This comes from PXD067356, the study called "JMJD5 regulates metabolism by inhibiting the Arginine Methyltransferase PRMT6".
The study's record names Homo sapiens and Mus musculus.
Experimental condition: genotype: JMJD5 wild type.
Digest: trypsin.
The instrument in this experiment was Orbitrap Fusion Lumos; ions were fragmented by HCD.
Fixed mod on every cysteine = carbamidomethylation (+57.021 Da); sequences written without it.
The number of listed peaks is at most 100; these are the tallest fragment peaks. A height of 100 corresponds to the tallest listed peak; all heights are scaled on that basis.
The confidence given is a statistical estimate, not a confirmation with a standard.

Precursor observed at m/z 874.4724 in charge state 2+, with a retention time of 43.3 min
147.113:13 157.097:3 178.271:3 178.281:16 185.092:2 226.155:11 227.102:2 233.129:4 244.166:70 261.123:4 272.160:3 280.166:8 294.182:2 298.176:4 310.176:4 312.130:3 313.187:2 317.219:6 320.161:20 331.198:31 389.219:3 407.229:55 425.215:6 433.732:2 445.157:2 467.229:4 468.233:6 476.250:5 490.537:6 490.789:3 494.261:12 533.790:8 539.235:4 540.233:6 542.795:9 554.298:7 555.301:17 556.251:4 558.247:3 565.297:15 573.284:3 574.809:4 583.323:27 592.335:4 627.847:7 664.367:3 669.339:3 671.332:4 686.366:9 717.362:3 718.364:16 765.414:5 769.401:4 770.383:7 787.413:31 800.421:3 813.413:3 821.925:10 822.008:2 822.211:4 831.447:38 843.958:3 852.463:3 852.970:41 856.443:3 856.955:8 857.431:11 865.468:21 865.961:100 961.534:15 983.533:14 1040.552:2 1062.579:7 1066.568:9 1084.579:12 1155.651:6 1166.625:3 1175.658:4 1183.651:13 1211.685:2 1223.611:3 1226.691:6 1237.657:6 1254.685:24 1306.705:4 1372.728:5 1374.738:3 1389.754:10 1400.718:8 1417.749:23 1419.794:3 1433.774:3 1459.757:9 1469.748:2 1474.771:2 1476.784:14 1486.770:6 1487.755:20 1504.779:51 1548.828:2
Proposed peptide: [Carbamyl]-REIMLTPVTVAYSPK - low
Assigned peaks: parent-NH3++ 865.961; y2 244.166; b13 1504.779; b6 787.413; y3 331.198; b10-H2O++ 583.323; b11 1254.685; b12 1417.749; parent-H2O++ 865.468; b13-NH3 1487.755; y9 961.534; y5 565.297; a13 1476.784; b8 983.533; b10 1183.651; y1 147.113; y4 494.261; b9 1084.579; y2-H2O 226.155; a12 1389.754; b9-H2O 1066.568; b9++ 542.795; b5 686.366; b9-H2O++ 533.790; b12-NH3 1400.718; internal TPV-H2O 280.166; y10 1062.579; b6-NH3 770.383; b11++ 627.847; a10 1155.651; b13-H2O 1486.770; a11 1226.691; b11-NH3 1237.657; b3-NH3 425.215; y7 765.414; y4-H2O 476.250; internal TPV 298.176; y12 1306.705; b4-NH3 556.251; y11 1175.658; b6-H2O 769.401; b2-NH3 312.130; b10-NH3 1166.625; y6 664.367; internal SP-CO 157.097; b4 573.284; b5-NH3 669.339; internal TVA 272.160; y13 1419.794; b7-H2O++ 433.732; y3-H2O 313.187; internal SP 185.092; y14 1548.828